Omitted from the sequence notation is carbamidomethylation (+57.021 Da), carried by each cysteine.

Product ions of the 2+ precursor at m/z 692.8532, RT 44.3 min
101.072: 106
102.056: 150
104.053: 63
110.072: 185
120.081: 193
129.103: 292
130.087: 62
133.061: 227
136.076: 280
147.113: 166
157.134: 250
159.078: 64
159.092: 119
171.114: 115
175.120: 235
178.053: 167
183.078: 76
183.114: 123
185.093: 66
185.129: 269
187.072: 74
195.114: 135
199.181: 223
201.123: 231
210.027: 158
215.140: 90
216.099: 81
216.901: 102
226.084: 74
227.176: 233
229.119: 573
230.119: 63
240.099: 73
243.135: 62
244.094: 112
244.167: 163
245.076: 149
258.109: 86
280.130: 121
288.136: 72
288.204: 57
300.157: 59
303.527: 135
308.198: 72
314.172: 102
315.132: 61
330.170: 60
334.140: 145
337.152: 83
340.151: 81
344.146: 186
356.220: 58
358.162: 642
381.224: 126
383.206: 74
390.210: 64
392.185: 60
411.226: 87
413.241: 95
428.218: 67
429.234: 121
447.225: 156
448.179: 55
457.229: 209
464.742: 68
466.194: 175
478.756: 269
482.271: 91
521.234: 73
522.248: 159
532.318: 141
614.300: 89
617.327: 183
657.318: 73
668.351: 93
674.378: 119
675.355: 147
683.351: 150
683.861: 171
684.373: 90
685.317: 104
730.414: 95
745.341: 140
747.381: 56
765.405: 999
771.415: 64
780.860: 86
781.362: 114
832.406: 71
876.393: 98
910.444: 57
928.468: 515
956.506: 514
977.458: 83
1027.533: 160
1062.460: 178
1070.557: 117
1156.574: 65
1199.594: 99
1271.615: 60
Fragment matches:
  147.113 y(1)
  244.167 y(2)
  381.224 y(3)
  482.271 y(4)
  668.351 y(5)
  765.405 y(6)
  383.206 y(6)++
  928.468 y(7)
  464.742 y(7)++
  1027.533 y(8)
  1156.574 y(9)
  1271.615 y(10)
  229.119 b(2)
  358.162 b(3)
  457.229 b(4)
  129.103 y(1)-H2O
  130.087 y(1)-NH3
  340.151 b(3)-H2O
  201.123 a(2)
  330.170 a(3)
  429.234 a(4)
  344.146 DEV internal
  392.185 EVY internal
  522.248 PWTH internal
  102.056 imm. E
  110.072 imm. H
  136.076 imm. Y
  159.092 imm. W
Call: LDEVYPWTHPK
Conf.: near certain
Mods: none
Chemical formula: C66H93N15O18
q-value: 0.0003
Source protein: Secondary thiamine-phosphate synthase enzyme YjbQ (KB449_19750, A0ABT6TK67)
Position in protein: 65-75
Neutral mass: 1383.692 Da
Order not fixed by the main ion series: none

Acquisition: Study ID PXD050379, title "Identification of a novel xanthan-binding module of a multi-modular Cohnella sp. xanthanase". Biological source: Cohnella sp. Recorded for this sample: strain: 56 VKM B-36720; genome: JAZDQE000000000; material: culture supernatant (secretome); extract: in-gel tryptic digest. The digestion used trypsin. Fragmentation by HCD; spectra measured on Q Exactive HF.